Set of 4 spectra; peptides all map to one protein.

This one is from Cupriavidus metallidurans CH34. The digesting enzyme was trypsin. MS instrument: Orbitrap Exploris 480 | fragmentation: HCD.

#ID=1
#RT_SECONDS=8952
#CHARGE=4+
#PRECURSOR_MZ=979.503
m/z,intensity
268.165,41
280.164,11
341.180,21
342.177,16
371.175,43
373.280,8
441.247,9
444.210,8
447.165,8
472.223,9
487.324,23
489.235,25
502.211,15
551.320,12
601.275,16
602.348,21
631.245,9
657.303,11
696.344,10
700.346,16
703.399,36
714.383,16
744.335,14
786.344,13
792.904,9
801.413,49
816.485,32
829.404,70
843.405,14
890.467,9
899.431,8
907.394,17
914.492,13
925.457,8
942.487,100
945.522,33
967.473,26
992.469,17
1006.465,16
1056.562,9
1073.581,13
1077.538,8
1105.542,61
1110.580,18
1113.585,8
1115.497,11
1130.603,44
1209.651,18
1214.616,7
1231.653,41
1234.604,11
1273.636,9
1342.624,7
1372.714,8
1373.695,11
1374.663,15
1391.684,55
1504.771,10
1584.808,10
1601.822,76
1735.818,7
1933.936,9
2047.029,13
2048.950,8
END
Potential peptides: {"VVGGQC[+57.0215]VELYPDKPIYDIPAVPIC[+57.0215]TGQELTDNLLK": "99%"}
Peak assignments: 373.280 y3+ | 487.324 y4+ | 602.348 y5+ | 703.399 y6+ | 816.485 y7+ | 945.522 y8+ | 1073.581 y9+ | 1130.603 y10+ | 1231.653 y11+ | 1391.684 y12+ | 696.344 y12++ | 1504.771 y13+ | 1601.822 y14+ | 801.413 y14++ | 441.247 b5+ | 601.275 b6+ | 700.346 b7+ | 1105.542 b10+ | 1933.936 b17+ | 967.473 b17++ | 2047.029 b18+ | 1056.562 y9-NH3+ | 1113.585 y10-NH3+ | 1214.616 y11-NH3+ | 1374.663 y12-NH3+ | 1584.808 y14-NH3+ | 792.904 y14-NH3++ | 925.457 b9-NH3+ | 1077.538 a10+ | 268.165 int. PAV | 341.180 int. PDK | 342.177 int. VGGQ | 371.175 int. PIC[+57.0215] | 444.210 int. LTDN | 447.165 int. C[+57.0215]TGQ | 472.223 int. PIC[+57.0215]T | 489.235 int. LYPD | 551.320 int. PDKPI | 657.303 int. PIC[+57.0215]TGQ | 714.383 int. PDKPIY

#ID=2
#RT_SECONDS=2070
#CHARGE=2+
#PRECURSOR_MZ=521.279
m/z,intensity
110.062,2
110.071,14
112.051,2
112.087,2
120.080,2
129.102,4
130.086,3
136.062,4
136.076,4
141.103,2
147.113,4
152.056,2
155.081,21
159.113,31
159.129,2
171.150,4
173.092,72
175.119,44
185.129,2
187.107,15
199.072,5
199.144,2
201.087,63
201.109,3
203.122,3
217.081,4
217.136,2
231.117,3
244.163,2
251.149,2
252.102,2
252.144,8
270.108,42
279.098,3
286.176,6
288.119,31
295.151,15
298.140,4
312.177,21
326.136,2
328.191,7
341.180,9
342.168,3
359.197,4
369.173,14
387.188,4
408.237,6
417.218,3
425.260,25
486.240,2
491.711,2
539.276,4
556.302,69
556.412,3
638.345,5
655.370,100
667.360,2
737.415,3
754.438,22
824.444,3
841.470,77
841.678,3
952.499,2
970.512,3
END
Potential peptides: {"AESVVMIHR": "99%"}
Peak assignments: 175.119 y1+ | 312.177 y2+ | 425.260 y3+ | 556.302 y4+ | 655.370 y5+ | 328.191 y5++ | 754.438 y6+ | 841.470 y7+ | 970.512 y8+ | 201.087 b2+ | 288.119 b3+ | 387.188 b4+ | 295.151 y2-NH3+ | 408.237 y3-NH3+ | 539.276 y4-NH3+ | 638.345 y5-NH3+ | 737.415 y6-NH3+ | 824.444 y7-NH3+ | 952.499 y8-H2O+ | 270.108 b3-H2O+ | 369.173 b4-H2O+ | 173.092 a2+ | 159.113 int. SV-CO | 171.150 int. VV-CO | 187.107 int. SV | 199.072 int. ES-H2O | 199.144 int. VV | 203.122 int. VM-CO | 217.081 int. ES | 231.117 int. VM | 251.149 int. IH | 286.176 int. SVV | 417.218 int. SVVM | 110.071 immonium H | 112.087 immonium R-NH3

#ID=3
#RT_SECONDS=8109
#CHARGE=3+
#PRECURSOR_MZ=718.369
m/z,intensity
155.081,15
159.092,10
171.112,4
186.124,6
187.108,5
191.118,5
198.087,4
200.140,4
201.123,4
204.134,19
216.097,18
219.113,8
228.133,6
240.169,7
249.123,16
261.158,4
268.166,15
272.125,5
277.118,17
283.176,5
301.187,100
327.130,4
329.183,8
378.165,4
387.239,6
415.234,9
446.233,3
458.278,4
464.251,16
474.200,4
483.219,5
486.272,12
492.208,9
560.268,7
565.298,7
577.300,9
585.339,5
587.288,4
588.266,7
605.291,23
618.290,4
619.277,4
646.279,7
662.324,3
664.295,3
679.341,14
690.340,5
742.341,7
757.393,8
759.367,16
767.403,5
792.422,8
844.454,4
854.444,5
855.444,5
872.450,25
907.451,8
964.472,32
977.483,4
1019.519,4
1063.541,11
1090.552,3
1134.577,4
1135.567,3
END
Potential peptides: {"FETNIPGIFAVGDINTYPGK": "99%"}
Peak assignments: 204.134 y2+ | 301.187 y3+ | 464.251 y4+ | 565.298 y5+ | 679.341 y6+ | 792.422 y7+ | 907.451 y8+ | 964.472 y9+ | 1063.541 y10+ | 1134.577 y11+ | 277.118 b2+ | 378.165 b3+ | 492.208 b4+ | 605.291 b5+ | 759.367 b7+ | 872.450 b8+ | 1019.519 b9+ | 1090.552 b10+ | 186.124 y2-H2O+ | 187.108 y2-NH3+ | 283.176 y3-H2O+ | 474.200 b4-H2O+ | 588.266 b5-NH3+ | 742.341 b7-NH3+ | 854.444 b8-H2O+ | 249.123 a2+ | 577.300 a5+ | 844.454 a8+ | 155.081 int. PG | 171.112 int. GI | 191.118 int. FA-CO | 198.087 int. TN-H2O | 200.140 int. NI-CO | 216.097 int. TN | 219.113 int. FA | 228.133 int. NI | 261.158 int. IF | 268.166 int. IPG | 272.125 int. VGD | 329.183 int. TNI | 415.234 int. PGIF | 486.272 int. PGIFA | 585.339 int. PGIFAV | 855.444 b8-H2O+ iso1

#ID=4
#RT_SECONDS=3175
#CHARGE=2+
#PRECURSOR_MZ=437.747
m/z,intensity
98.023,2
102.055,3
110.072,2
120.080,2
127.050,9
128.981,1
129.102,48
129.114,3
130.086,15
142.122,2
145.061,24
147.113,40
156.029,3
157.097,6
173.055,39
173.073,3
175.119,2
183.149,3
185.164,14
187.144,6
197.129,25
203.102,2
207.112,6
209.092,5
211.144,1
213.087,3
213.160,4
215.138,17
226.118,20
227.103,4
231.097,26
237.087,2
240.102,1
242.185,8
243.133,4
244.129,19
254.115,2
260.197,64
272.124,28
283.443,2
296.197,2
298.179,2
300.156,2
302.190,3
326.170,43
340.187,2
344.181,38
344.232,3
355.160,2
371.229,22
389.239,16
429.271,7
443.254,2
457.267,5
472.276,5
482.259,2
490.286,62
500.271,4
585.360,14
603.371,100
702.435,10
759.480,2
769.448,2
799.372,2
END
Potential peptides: {"DGVLTEIK": "99%"}
Peak assignments: 147.113 y1+ | 260.197 y2+ | 389.239 y3+ | 490.286 y4+ | 603.371 y5+ | 302.190 y5++ | 702.435 y6+ | 173.055 b2+ | 272.124 b3+ | 129.102 y1-H2O+ | 130.086 y1-NH3+ | 242.185 y2-H2O+ | 371.229 y3-H2O+ | 472.276 y4-H2O+ | 585.360 y5-H2O+ | 254.115 b3-H2O+ | 145.061 a2+ | 244.129 a3+ | 157.097 int. GV | 185.164 int. VL-CO | 187.144 int. LT-CO | 197.129 int. LT-H2O | 203.102 int. TE-CO | 213.087 int. TE-H2O | 213.160 int. VL | 215.138 int. LT | 231.097 int. TE | 243.133 int. EI | 326.170 int. LTE-H2O | 344.181 int. LTE | 457.267 int. LTEI | 102.055 immonium E

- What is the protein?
  Ferredoxin--NADP reductase 2 (Rmet_2452, Q1LKJ7).

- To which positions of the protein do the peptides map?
  VVGGQCVELYPDKPIYDIPAVPICTGQELTDNLLK (60-94), AESVVMIHR (197-205), DGVLTEIK (242-249), FETNIPGIFAVGDINTYPGK (297-316).

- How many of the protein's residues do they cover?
  Covered: 72 of 367 residues = 20%.